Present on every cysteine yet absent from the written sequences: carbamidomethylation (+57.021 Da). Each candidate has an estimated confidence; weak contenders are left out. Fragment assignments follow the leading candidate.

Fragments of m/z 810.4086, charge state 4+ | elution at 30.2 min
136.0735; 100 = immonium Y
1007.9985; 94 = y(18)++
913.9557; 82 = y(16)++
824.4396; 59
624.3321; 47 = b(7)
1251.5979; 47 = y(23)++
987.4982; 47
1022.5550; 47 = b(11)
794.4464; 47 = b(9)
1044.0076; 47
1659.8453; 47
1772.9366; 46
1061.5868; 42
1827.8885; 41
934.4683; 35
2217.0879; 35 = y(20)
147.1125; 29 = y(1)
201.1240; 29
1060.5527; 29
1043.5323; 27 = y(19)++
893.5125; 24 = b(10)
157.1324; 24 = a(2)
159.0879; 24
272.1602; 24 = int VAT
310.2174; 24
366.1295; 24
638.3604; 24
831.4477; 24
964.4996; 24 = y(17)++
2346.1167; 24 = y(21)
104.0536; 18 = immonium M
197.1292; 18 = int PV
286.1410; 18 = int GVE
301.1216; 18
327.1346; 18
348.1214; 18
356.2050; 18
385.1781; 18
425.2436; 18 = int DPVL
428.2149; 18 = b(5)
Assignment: LAGADPVLGVEMASTGEVATFGHNKYEAYLK, fairly high, 90%
Modified residues: none | Chemical formula: C145H224N36O46S | Precursor mass error: +1.1 ppm | Intensity explained: 55% | Bond coverage: 11 of 30 | Residues whose order the peaks leave open: L1-D5, P6-V7, G16-L30

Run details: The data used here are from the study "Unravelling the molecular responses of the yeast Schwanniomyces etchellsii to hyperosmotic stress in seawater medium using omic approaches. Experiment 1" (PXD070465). Recorded for this sample: organism: Schwanniomyces etchellsii; strain: CECT 11406; material: yeast cells. Enzyme: trypsin. Spectrometer: TripleTOF 6600+.